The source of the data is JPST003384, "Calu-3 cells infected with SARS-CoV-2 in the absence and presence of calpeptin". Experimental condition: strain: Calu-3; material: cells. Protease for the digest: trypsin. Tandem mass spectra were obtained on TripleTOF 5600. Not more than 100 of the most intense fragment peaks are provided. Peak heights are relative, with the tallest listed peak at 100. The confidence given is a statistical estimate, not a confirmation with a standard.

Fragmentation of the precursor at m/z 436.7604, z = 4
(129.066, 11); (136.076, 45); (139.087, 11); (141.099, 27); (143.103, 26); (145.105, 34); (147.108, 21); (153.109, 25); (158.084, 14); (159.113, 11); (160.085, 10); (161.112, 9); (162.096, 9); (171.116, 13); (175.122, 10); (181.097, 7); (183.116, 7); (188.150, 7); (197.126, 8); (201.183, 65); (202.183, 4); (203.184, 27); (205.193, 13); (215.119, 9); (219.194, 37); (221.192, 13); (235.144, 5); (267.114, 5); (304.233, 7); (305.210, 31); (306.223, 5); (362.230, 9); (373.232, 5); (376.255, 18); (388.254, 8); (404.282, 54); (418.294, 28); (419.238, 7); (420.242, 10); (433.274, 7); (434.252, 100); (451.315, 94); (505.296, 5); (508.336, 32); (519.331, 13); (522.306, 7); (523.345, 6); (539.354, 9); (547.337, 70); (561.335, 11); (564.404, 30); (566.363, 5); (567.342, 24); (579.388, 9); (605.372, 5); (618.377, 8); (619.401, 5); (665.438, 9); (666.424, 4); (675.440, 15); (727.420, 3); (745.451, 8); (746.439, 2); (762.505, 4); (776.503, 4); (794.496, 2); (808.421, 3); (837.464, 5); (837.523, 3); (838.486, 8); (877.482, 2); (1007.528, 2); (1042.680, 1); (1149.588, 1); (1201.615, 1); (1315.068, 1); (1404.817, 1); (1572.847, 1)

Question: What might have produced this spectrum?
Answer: {"[iTRAQ8plex]-VYVGNLGTGAGK[iTRAQ8plex]": 0.99}

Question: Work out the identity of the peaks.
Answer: 136.076 immonium Y | 305.210 intact tag | 404.282 b1+ | 451.315 y1+ | 508.336 y2+ | 539.354 a2+ | 567.342 b2+ | 579.388 y3+ | 666.424 b3+ | 837.464 b5+

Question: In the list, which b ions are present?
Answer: b1, b2, b3 and b5.

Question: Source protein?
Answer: Serine/arginine-rich splicing factor 7 (SRSF7, Q16629), residues 13 to 24.